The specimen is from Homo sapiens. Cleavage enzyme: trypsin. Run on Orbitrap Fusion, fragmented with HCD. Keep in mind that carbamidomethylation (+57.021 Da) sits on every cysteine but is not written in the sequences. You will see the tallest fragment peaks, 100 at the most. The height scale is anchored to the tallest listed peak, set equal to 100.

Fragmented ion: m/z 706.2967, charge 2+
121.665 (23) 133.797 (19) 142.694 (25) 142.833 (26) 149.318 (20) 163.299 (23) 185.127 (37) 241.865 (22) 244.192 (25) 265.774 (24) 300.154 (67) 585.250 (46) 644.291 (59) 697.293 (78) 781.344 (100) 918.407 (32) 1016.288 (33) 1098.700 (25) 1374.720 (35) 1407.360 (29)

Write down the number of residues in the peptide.
Number of residues: 11.

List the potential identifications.
ENYSHHTQDDR(+10) (99%)

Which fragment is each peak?
ion	m/z
y1	185.127
y2	300.154
y5	644.291
y6	781.344
y7	918.407
precursor-H2O++	697.293